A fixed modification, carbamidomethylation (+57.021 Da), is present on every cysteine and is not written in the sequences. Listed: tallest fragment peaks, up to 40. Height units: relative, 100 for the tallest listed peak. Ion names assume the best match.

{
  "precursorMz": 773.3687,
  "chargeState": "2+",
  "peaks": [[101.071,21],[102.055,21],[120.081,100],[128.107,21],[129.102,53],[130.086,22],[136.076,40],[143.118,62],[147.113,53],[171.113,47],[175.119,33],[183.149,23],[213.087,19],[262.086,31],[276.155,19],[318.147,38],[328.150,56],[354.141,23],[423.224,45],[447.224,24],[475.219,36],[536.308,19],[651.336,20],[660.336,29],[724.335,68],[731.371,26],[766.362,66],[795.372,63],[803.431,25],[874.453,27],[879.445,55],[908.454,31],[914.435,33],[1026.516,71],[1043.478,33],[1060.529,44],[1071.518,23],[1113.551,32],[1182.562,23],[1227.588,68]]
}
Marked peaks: Imm-F (120.081); a1 (128.107); y1-18 (129.102); y1-17 (130.086); Imm-Y (136.076); y1 (147.113); b3 (328.150); a4 (447.224); b4 (475.219); y6-64 (660.336); y6 (724.335); y7-64 (731.371); y7 (795.372); y8 (908.454); y9 (1071.518)
Leading candidate: (+42.01)-LDGFYIAPAFM(+15.99)DK (85%)
Mods: acetylation on the N-terminus and oxidation on M11 | Chemical formula: C73H104N14O21S | Monoisotopic mass: 1544.7221 Da | Precursor error: +0.5 ppm | Intensity explained: 42% | Cleavages seen: 6 of 12 | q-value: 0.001 | Neutral mass: 1544.723 Da

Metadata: Species: Nicotiana benthamiana. Digestion: trypsin. The software merged each recognised isotope cluster into one peak at charge 1.